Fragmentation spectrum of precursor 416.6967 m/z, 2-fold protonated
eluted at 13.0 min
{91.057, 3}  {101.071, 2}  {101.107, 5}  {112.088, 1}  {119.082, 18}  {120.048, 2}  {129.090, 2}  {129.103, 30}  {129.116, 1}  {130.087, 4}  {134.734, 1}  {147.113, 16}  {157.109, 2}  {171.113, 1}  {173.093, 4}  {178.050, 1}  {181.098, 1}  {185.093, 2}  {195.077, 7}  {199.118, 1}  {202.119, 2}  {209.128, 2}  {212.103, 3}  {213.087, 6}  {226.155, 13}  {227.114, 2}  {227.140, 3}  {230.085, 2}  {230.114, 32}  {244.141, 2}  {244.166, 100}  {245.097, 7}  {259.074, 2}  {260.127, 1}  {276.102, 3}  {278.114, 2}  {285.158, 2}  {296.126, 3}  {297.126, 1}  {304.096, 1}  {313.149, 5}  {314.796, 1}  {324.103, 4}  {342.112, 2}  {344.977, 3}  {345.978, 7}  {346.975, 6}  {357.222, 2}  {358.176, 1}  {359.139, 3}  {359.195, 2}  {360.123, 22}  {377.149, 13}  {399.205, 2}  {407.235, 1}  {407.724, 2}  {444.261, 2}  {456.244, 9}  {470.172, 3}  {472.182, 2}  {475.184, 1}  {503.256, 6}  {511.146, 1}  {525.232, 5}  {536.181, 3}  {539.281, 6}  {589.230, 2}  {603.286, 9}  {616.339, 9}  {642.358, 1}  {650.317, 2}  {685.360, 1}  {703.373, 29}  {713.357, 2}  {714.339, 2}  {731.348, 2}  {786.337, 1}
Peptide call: TQM[Oxidation]PDPK (confidence 0.99)
Mods: oxidation on M3; Formula: C34H57N9O13S; Calculated monoisotopic mass: 831.3797 Da; Mass error: -1.0 ppm; Matched intensity: 65%; Bond coverage: 6 of 6; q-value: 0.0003; Organism: Homo sapiens
What each peak is:
y1: 147.11
y2: 244.17
y3: 359.20
y4: 456.24
y5: 603.29
y6: 731.35
b2: 230.11
b3: 377.15
b5: 589.23
y1-H2O: 129.10
y1-NH3: 130.09
y2-H2O: 226.16
y2-NH3: 227.14
y5-CH4SO: 539.28
b2-H2O: 212.10
b2-NH3: 213.09
b3-CH4SO: 313.15
b3-H2O: 359.14
b3-NH3: 360.12
b5-CH4SO: 525.23
a2: 202.12
int. M[Oxidation]P: 245.10
int. QM[Oxidation]: 276.10
imm. Q: 101.07
imm. K: 101.11

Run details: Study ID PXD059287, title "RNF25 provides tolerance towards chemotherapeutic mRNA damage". Taxon: Homo sapiens. The peptides result from digestion with trypsin. Spectra were acquired by HCD fragmentation; the instrument was Q Exactive Plus.